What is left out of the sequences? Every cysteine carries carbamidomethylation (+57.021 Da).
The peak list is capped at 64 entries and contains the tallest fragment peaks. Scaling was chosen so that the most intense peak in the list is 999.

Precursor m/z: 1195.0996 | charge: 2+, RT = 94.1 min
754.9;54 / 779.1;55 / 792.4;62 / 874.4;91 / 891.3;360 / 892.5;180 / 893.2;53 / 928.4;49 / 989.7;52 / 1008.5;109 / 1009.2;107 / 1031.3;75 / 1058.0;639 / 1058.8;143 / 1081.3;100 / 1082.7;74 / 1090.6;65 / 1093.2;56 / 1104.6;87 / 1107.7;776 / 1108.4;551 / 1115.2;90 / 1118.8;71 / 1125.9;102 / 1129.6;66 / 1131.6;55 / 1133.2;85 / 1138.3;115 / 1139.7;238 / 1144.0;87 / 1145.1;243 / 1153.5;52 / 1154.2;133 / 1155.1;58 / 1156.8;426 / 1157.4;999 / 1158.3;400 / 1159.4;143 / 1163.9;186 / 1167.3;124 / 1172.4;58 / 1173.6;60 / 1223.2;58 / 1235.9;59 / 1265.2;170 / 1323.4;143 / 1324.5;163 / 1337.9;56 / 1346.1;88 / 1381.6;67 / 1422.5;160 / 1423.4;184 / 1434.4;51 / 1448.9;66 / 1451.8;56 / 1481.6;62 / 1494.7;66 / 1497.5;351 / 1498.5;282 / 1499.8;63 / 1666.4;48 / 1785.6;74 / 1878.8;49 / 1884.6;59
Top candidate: GPAPLNLEVPAYEFTSDDVVVVG via the M+1 peak
How sure: possible
Marked peaks:
b9 891.3
y14 1497.5
b9 iso1 892.5
b9-17 874.4
b8 792.4
b14-17 1481.6

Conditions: Cleaved with trypsin. Note that fragmentation was by CID. Fragment masses are of low resolution, good to about 0.5 m/z.